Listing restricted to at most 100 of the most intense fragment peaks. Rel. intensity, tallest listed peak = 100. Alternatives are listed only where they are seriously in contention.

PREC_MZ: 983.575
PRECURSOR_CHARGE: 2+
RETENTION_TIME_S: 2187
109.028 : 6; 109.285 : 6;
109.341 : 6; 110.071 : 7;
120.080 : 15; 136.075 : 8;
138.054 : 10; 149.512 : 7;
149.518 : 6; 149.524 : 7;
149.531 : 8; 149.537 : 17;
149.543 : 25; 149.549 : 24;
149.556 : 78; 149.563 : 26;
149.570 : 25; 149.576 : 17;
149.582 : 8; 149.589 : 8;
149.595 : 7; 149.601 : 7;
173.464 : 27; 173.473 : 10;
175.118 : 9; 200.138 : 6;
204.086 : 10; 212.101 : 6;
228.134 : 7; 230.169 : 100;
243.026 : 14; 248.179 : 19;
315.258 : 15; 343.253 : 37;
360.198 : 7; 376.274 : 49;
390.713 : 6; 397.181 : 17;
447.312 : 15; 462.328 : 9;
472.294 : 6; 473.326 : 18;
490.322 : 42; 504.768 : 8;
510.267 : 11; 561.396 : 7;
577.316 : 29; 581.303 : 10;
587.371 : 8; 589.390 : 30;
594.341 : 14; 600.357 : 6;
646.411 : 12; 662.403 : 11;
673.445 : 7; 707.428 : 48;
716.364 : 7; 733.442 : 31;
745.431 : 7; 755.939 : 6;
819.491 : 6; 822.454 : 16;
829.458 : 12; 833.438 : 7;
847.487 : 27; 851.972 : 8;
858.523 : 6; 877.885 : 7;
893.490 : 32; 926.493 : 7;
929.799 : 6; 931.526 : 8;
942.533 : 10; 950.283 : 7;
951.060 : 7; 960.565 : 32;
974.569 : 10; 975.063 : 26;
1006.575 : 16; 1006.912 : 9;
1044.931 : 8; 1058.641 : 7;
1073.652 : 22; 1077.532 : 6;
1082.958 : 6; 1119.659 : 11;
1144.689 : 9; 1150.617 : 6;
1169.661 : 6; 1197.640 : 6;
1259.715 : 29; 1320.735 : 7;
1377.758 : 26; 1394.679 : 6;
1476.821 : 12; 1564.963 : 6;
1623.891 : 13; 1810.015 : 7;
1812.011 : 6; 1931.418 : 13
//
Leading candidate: [TMT6plex]-LFVGSNLIADLW[Dioxidation]K[TMT6plex] (prob. 90%)
Modified residues: a TMT 6/10/11-plex tag on the N-terminus, dioxidation on W12 and a TMT 6/10/11-plex tag on K13 | Formula: C87[13C]8H150N18[15N]2O24 | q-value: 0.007 | Protein: mRNA export factor MEX67 (CTHT_0059630, G0SET4) | Position in protein: 450-462 | Taxon: Chaetomium thermophilum
Ion assignments:
- 120.080: F immonium
- 200.138: NL-CO internal
- 228.134: NL internal
- 230.169: whole tag
- 315.258: a_1
- 343.253: b_1
- 376.274: y_1
- 462.328: a_2
- 490.322: b_2
- 561.396: a_3
- 577.316: y_2-NH3
- 589.390: b_3
- 594.341: y_2
- 646.411: b_4
- 707.428: y_3
- 733.442: b_5
- 819.491: a_6
- 822.454: y_4
- 847.487: b_6
- 893.490: y_5
- 960.565: b_7
- 974.569: parent-H2O^2+
- 975.063: parent-NH3^2+
- 1006.575: y_6
- 1073.652: b_8
- 1119.659: y_7
- 1144.689: b_9
- 1259.715: b_10
- 1320.735: y_9
- 1377.758: y_10
- 1476.821: y_11
- 1623.891: y_12

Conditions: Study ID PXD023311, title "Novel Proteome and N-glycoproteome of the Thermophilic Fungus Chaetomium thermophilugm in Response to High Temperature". Species: Thermochaetoides thermophila. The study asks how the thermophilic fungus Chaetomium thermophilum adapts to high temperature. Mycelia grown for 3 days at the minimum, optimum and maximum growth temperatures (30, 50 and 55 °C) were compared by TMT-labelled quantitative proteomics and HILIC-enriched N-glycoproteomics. Proteolysis: trypsin. How were the spectra acquired? On Q Exactive Plus, using HCD.